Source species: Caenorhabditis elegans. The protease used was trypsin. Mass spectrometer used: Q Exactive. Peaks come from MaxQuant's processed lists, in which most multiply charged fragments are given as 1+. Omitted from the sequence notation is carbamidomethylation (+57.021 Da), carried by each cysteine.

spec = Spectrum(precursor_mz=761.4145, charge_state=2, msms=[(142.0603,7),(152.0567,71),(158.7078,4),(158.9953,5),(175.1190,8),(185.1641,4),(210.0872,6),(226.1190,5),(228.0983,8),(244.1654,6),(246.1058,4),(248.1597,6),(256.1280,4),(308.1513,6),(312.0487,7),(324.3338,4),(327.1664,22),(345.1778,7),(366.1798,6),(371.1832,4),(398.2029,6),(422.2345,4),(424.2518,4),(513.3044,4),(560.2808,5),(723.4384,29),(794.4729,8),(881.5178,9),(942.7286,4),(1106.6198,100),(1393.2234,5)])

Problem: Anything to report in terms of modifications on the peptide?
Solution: No modification to report.

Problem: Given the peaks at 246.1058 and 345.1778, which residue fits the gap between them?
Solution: The gap equals 99.0720 and corresponds to valine (V), which has a residue mass of 99.0684.

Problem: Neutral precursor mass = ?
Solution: The neutral mass is 1520.814 Da, from (m/z − 1.00728) × 2.

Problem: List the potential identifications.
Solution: ASSVAPQSAPIAPTPK - very high

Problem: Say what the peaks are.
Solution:
internal-PQ	226.1190
b3-H2O	228.0983
y2	244.1654
b3	246.1058
internal-SAP	256.1280
b4-H2O	327.1664
b4	345.1778
b5-H2O	398.2029
y4-H2O	424.2518
y5	513.3044
y7	723.4384
y8	794.4729
y9	881.5178
y11	1106.6198

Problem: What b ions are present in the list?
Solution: b3 and b4.